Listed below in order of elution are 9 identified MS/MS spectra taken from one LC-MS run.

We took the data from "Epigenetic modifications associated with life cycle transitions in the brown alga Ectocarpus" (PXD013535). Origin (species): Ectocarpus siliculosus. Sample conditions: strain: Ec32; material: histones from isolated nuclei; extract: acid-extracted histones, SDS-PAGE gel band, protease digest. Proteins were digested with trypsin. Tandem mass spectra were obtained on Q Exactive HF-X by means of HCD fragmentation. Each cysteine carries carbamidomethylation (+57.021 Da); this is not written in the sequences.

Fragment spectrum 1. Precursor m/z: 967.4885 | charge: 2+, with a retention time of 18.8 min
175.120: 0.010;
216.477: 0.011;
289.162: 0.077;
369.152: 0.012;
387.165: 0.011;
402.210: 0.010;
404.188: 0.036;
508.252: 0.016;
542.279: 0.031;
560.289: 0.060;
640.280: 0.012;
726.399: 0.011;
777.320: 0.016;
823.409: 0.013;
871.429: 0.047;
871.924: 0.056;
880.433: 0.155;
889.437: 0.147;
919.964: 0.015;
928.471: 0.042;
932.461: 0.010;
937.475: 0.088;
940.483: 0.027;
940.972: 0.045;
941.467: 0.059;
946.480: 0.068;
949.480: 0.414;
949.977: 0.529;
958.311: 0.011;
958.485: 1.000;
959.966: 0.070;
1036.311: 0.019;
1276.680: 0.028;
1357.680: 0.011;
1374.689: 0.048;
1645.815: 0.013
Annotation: y1+ at 175.120, y3+ at 289.162, y4+ at 404.188, y5+ at 560.289, b4+ at 402.210, b7+ at 726.399, b15+ at 1374.689, b17+ at 1645.815, b17++ at 823.409, b19++ at 880.433, y4-NH3+ at 387.165, y5-H2O+ at 542.279, b19-H2O++ at 871.429, b19-NH3++ at 871.924, precursor-H2O++ at 958.485
Rank 1: SASRPARPGPAPGGDRDGGR
Posterior probability: 0.90
Molecular formula: C77H128N32O27 | Calculated mass: 1932.9627 Da | Precursor mass error: -0.1 ppm | Bond coverage: 6 of 19 | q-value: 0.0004 | Organism: Ectocarpus siliculosus

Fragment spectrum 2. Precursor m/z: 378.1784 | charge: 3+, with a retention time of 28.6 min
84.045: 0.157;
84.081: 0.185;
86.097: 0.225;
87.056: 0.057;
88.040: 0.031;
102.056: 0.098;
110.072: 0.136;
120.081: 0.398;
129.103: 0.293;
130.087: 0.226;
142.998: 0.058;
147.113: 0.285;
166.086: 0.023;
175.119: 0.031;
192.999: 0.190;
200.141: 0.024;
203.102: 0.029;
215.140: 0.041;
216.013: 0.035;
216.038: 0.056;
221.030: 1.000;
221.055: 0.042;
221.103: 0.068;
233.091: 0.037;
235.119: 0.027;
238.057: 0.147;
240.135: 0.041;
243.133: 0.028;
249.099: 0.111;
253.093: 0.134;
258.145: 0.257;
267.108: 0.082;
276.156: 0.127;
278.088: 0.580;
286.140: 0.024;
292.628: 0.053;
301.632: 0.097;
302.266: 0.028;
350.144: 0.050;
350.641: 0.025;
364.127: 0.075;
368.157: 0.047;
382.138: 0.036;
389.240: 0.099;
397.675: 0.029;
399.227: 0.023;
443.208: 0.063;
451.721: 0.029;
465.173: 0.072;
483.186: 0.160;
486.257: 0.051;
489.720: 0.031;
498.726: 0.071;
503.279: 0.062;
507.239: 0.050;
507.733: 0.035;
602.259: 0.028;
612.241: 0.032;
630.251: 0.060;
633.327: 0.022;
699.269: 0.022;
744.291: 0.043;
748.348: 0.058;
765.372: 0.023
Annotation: y1+ at 147.113, y2+ at 276.156, y3+ at 389.240, y4+ at 503.279, y6+ at 765.372, y7++ at 451.721, b3+ at 368.157, b4+ at 483.186, b5+ at 630.251, b6+ at 744.291, y1-H2O+ at 129.103, y1-NH3+ at 130.087, y2-H2O+ at 258.145, y4-NH3+ at 486.257, y5-NH3+ at 633.327, y6-NH3+ at 748.348, y7-NH3++ at 443.208, y8-H2O++ at 507.239, y8-NH3++ at 507.733, b3-H2O+ at 350.144, b4-H2O+ at 465.173, b4-H2O++ at 233.091, b5-H2O+ at 612.241, a2+ at 203.102, a5+ at 602.259, EHD-H2O internal at 364.127, EHD internal at 382.138, imm. E-H2O at 84.045, imm. K-NH3 at 84.081, imm. L/I at 86.097, imm. N at 87.056, imm. D at 88.040, imm. E at 102.056, imm. H at 110.072, imm. F at 120.081
Rank 1: TEHDFNLEK
Posterior probability: 0.90
Molecular formula: C49H73N13O18 | Calculated mass: 1131.5197 Da | Precursor mass error: -5.5 ppm | Bond coverage: 7 of 8 | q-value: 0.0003 | Organism: Ectocarpus siliculosus

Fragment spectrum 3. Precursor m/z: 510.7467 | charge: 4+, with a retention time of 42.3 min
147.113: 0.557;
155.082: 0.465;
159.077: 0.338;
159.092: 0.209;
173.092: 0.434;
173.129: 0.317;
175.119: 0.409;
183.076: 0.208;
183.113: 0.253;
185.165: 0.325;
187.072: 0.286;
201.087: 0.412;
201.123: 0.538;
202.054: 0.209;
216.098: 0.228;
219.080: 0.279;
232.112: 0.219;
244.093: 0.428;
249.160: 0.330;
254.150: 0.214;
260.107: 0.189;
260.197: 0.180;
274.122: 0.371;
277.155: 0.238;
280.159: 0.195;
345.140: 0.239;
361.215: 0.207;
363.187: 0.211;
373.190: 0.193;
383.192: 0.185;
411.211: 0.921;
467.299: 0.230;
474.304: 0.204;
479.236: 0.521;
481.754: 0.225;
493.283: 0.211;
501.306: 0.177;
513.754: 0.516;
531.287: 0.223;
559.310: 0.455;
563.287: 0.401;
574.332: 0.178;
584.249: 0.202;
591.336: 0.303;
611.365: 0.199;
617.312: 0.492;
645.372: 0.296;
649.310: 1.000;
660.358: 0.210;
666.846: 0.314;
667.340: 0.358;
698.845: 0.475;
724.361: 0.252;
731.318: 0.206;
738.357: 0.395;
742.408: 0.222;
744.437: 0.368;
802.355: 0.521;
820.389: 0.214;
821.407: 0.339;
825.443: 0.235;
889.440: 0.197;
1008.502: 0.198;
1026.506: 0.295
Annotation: y1+ at 175.119, y3+ at 361.215, y4+ at 474.304, y5+ at 611.365, y6+ at 742.408, y7+ at 889.440, y8+ at 1026.506, y8++ at 513.754, y9++ at 563.287, y11++ at 649.310, y12++ at 698.845, y15++ at 820.389, b2+ at 201.087, y7-CH4SO+ at 825.443, y8-CH4SO++ at 481.754, y9-CH4SO++ at 531.287, y11-CH4SO++ at 617.312, y12-CH4SO++ at 666.846, b2-H2O+ at 183.076, b4-H2O+ at 383.192, a2+ at 173.092, TGG internal at 216.098, GGE internal at 244.093, TGGE internal at 345.140
Rank 1: EAVTGGEVGDVHM(+15.99)MHIVSR
Posterior probability: 0.85
Other possibilities: EAVTGGEVGDVHMM(+15.99)HIVSR [0.15]
Localization is not certain.
Molecular formula: C84H138N26O29S2 | Calculated mass: 2038.9564 Da | Precursor mass error: +0.6 ppm | Bond coverage: 12 of 18 | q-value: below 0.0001 | Organism: Ectocarpus siliculosus

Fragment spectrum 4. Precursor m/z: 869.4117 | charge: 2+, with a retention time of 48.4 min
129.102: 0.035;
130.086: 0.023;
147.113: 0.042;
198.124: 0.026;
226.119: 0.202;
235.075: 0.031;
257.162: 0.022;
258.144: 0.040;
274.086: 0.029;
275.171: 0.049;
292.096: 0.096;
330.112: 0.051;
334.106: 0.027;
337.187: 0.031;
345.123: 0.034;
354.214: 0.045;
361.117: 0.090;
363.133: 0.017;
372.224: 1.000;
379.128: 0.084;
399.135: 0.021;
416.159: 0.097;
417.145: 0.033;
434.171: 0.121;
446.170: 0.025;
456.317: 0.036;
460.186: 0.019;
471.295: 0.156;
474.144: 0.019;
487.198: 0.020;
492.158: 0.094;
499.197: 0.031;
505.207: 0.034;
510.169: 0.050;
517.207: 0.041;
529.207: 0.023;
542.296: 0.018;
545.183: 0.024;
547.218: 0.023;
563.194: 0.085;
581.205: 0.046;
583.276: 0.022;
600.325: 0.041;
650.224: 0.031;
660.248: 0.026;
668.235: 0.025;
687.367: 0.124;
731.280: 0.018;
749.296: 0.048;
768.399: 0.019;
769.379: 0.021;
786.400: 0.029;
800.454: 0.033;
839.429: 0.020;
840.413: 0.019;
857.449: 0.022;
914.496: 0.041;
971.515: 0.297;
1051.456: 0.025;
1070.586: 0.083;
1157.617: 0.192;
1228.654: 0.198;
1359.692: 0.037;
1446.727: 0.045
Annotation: y1+ at 147.113, y2+ at 275.171, y3+ at 372.224, y4+ at 471.295, y6+ at 687.367, y7+ at 800.454, y8+ at 914.496, y9+ at 971.515, y10+ at 1070.586, y11+ at 1157.617, y12+ at 1228.654, y13+ at 1359.692, y14+ at 1446.727, b3+ at 292.096, b4+ at 379.128, b5+ at 510.169, b6+ at 581.205, b7+ at 668.235, b11+ at 1051.456, y1-H2O+ at 129.102, y1-NH3+ at 130.086, y2-H2O+ at 257.162, y2-NH3+ at 258.144, y3-H2O+ at 354.214, b3-H2O+ at 274.086, b4-H2O+ at 361.117, b5-CH4SO+ at 446.170, b5-H2O+ at 492.158, b6-CH4SO+ at 517.207, b6-H2O+ at 563.194, b7-H2O+ at 650.224, b8-H2O+ at 749.296, PQ-CO internal at 198.124, PQ internal at 226.119, M(+15.99)S internal at 235.075
Rank 1: SGM(+15.99)SMASVGNISEVPQK
Posterior probability: 0.99
Molecular formula: C70H120N20O27S2 | Calculated mass: 1736.8073 Da | Precursor mass error: +0.9 ppm | Bond coverage: 13 of 16 | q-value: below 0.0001 | Organism: Ectocarpus siliculosus

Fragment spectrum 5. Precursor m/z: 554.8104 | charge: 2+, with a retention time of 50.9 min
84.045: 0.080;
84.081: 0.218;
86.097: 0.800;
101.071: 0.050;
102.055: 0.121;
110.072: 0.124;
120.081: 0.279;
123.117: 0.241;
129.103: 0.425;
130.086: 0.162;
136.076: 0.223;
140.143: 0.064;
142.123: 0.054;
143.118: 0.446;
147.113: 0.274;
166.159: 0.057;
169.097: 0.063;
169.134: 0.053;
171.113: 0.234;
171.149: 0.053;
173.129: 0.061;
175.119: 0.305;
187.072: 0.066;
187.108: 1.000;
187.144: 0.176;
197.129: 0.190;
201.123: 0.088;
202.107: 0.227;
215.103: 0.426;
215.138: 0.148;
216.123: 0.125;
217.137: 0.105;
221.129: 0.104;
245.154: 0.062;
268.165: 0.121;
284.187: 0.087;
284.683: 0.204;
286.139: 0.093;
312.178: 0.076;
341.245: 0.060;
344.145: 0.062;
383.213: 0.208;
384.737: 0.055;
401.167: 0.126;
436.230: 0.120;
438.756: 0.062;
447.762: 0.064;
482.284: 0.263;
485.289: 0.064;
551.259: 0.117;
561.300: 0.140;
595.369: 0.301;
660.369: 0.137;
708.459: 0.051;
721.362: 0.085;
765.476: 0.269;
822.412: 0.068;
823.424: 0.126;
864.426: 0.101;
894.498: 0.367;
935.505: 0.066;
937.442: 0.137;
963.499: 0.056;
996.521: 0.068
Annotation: y1+ at 175.119, y2+ at 312.178, y3+ at 383.213, y4+ at 482.284, y5+ at 595.369, y6+ at 708.459, y7+ at 765.476, y8++ at 447.762, b2+ at 215.103, b3+ at 344.145, b4+ at 401.167, y8-H2O++ at 438.756, a2+ at 187.108, GL-CO internal at 143.118, GL internal at 171.113, EG internal at 187.072, VEG internal at 286.139, imm. E-H2O at 84.045, imm. L/I at 86.097, imm. E at 102.055, imm. H at 110.072
Rank 1: DVEGLLVAHR
Posterior probability: 0.99
Molecular formula: C48H81N15O15 | Calculated mass: 1107.6037 Da | Precursor mass error: +2.3 ppm | Bond coverage: 8 of 9 | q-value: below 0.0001 | Organism: Ectocarpus siliculosus

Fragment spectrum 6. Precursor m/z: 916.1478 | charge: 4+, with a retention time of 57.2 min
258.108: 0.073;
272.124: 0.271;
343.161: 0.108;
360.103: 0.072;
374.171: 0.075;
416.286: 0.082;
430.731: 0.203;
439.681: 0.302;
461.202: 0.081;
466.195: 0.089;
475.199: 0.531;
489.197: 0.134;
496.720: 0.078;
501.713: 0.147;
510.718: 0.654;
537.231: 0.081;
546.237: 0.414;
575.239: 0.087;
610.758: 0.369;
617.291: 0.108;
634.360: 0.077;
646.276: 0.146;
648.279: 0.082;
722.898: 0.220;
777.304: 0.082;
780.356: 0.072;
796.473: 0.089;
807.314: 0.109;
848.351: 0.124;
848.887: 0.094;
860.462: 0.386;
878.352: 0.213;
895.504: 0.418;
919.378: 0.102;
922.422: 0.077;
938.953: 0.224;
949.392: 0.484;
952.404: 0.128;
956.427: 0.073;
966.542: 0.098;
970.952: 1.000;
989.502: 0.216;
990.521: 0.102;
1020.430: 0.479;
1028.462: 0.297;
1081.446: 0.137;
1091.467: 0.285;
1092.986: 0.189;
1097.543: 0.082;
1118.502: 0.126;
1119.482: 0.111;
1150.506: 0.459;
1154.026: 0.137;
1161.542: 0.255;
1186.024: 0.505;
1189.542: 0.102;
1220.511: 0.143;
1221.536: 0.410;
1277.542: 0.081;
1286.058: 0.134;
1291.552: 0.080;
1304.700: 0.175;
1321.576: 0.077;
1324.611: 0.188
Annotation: y4+ at 416.286, y6+ at 634.360, y8+ at 860.462, y8++ at 430.731, y9+ at 989.502, y11+ at 1161.542, y12+ at 1324.611, y15++ at 848.887, y16++ at 922.422, y17++ at 970.952, y18++ at 1028.462, y19++ at 1092.986, y20++ at 1150.506, y21++ at 1186.024, y22++ at 1221.536, y23++ at 1286.058, y24++ at 1321.576, b7+ at 807.314, b8+ at 878.352, b8++ at 439.681, b9+ at 949.392, b9++ at 475.199, b10+ at 1020.430, b10++ at 510.718, b11+ at 1091.467, b11++ at 546.237, b12+ at 1220.511, b12++ at 610.758, b13+ at 1291.552, b13++ at 646.276, y11-CH4SO+ at 1097.543, y17-CH4SO++ at 938.953, y20-CH4SO++ at 1118.502, y22-CH4SO++ at 1189.542, y23-NH3++ at 1277.542, b9-H2O++ at 466.195, b10-CH4SO+ at 956.427, b10-H2O++ at 501.713, b11-H2O++ at 537.231, DAA internal at 258.108, AAE internal at 272.124, AAAE internal at 343.161, DED internal at 360.103, PFE internal at 374.171, EDPF internal at 489.197, PFEDK internal at 617.291, PFEDKY internal at 780.356
Rank 1: TAEKDM(+15.99)DAAAAEAADEDPFEDKYGDEPEAM(+15.99)AVVK
Posterior probability: 0.99
Molecular formula: C153H233N37O63S2 | Calculated mass: 3660.5607 Da | Precursor mass error: +0.4 ppm | Bond coverage: 19 of 33 | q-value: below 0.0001 | Organism: Ectocarpus siliculosus

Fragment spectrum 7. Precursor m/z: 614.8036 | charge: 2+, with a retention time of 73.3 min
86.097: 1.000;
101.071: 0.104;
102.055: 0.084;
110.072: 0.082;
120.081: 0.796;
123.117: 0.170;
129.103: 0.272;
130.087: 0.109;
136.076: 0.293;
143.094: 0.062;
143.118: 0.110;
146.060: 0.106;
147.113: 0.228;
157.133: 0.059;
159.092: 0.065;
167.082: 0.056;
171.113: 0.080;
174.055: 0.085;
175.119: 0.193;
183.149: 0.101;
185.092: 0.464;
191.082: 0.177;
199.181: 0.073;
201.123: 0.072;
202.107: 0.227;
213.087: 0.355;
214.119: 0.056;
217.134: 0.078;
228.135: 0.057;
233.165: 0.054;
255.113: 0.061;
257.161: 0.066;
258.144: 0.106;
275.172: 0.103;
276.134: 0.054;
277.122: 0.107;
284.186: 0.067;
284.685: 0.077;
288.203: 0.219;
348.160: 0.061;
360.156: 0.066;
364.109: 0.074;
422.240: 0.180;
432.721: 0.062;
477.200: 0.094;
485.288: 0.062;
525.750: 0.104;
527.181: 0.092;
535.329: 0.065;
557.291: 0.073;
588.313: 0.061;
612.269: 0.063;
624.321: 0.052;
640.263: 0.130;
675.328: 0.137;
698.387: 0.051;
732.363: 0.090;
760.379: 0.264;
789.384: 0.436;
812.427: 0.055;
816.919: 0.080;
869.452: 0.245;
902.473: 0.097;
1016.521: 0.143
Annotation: y1+ at 147.113, y2+ at 275.172, y3+ at 422.240, y4+ at 535.329, y5+ at 698.387, y6+ at 812.427, y7+ at 869.452, y8+ at 1016.521, y9++ at 557.291, b2+ at 213.087, b3+ at 360.156, y1-H2O+ at 129.103, y1-NH3+ at 130.087, y2-H2O+ at 257.161, y2-NH3+ at 258.144, a2+ at 185.092, FQ internal at 276.134, imm. L/I at 86.097, imm. Q at 101.071, imm. F at 120.081, imm. Y at 136.076
Rank 1: DPFGNYLFQK
Posterior probability: 0.99
Molecular formula: C59H81N13O16 | Calculated mass: 1227.5924 Da | Precursor mass error: +0.2 ppm | Bond coverage: 9 of 9 | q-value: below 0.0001

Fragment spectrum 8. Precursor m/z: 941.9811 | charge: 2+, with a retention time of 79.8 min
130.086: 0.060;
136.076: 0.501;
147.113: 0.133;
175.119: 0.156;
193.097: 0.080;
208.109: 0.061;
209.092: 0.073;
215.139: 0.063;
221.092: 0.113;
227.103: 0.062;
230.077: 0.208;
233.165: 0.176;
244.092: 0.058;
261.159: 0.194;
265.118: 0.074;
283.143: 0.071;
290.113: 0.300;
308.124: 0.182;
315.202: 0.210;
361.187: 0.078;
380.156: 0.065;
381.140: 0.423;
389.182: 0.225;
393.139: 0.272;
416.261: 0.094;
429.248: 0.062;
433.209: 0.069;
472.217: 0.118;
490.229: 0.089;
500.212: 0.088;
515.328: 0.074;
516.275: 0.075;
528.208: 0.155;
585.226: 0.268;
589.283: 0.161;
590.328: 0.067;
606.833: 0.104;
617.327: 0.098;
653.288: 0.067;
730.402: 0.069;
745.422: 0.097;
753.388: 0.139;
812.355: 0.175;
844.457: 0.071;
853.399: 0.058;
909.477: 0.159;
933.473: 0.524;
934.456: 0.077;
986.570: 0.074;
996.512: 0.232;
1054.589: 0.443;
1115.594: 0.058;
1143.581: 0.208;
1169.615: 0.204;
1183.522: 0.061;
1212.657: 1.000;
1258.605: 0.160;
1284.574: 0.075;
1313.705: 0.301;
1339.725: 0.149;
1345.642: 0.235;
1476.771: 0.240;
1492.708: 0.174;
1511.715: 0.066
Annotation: y1+ at 175.119, y3+ at 416.261, y4+ at 515.328, y6+ at 745.422, y8+ at 986.570, y10+ at 1212.657, y10++ at 606.833, y11+ at 1313.705, y12+ at 1476.771, b2+ at 221.092, b3+ at 308.124, b3-H2O+ at 290.113, b4-H2O+ at 389.182, b6-H2O+ at 653.288, a2+ at 193.097, precursor-NH3++ at 933.473, PE-H2O internal at 209.092, LT internal at 215.139, PE internal at 227.103, YT internal at 265.118, imm. Y at 136.076
Rank 1: GYSVYTPEQLTEVLQR
Posterior probability: 0.99
Molecular formula: C84H131N21O28 | Calculated mass: 1881.9472 Da | Precursor mass error: +0.2 ppm | Bond coverage: 10 of 15 | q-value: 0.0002 | Organism: Ectocarpus siliculosus
Probable co-eluting peptide: QPGDFGLDPLNLTSNPAK (2+), giving y1+ at 147.113, y3+ at 315.202, y4+ at 429.248, y5+ at 516.275, y6+ at 617.327, y8+ at 844.457, y10+ at 1054.589, y11+ at 1169.615, y13+ at 1339.725

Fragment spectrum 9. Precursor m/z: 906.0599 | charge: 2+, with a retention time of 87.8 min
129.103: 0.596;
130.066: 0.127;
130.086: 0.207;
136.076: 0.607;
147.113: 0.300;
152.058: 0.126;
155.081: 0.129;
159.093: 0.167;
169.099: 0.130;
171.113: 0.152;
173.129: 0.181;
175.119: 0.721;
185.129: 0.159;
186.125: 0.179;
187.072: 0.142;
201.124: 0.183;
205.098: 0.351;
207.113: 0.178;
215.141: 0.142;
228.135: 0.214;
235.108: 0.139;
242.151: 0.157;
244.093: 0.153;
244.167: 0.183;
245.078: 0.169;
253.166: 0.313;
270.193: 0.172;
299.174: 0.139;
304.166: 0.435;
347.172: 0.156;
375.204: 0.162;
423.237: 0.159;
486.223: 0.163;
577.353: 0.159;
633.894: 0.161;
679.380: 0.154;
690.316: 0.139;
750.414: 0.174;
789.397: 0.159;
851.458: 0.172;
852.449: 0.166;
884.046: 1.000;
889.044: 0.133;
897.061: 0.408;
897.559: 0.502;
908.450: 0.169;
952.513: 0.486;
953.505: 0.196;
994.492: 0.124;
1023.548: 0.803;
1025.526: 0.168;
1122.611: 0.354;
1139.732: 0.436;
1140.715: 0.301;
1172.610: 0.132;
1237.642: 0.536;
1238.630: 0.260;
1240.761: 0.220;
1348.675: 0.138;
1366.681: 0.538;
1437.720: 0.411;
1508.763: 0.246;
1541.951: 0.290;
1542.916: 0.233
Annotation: y1+ at 175.119, y12+ at 1240.761, b2+ at 270.193, b11++ at 577.353, b12++ at 633.894, b2-NH3+ at 253.166, precursor-H2O++ at 897.061, precursor-H2O++ 13C at 897.559
Rank 1: LRSTITPGTILILLSGR
Posterior probability: 0.90
Molecular formula: C81H147N23O23 | Calculated mass: 1810.1040 Da | Precursor mass error: +0.7 ppm | Bond coverage: 5 of 16 | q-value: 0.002 | Organism: Ectocarpus siliculosus
Probable co-eluting peptide: FGVAAEDVATTAYEIVR (2+), giving b2+ at 205.098, b3+ at 304.166, b4+ at 375.204, y5+ at 679.380, b7+ at 690.316, y6+ at 750.414, y8+ at 952.513, y9+ at 1023.548, y10+ at 1122.611, y11+ at 1237.642, y12+ at 1366.681, y13+ at 1437.720, y14+ at 1508.763